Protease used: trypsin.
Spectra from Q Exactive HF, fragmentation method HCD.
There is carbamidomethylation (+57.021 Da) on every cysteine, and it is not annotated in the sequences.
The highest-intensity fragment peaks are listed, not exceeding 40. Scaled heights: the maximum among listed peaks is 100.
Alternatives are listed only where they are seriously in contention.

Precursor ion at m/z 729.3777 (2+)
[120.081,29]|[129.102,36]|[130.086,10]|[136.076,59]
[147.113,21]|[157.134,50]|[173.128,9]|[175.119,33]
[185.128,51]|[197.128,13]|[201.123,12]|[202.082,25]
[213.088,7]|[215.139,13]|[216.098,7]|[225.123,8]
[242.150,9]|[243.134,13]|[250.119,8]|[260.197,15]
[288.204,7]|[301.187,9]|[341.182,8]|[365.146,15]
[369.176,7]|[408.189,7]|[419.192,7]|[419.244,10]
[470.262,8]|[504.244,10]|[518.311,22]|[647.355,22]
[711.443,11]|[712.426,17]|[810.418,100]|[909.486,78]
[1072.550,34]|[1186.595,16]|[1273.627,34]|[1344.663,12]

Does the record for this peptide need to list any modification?
None to report.

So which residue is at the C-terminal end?
That is arginine (R).

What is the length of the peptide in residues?
Residues: 12.

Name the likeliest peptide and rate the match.
LASNYVYEVMLR, 99%

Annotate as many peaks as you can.
175.119: y1; 288.204: y2; 419.244: y3; 518.311: y4; 647.355: y5; 810.418: y6; 909.486: y7; 1072.550: y8; 1186.595: y9; 1273.627: y10; 1344.663: y11; 185.128: b2; 369.176: b4-NH3; 157.134: a2; 202.082: internal SN; 365.146: internal SNY; 136.076: imm Y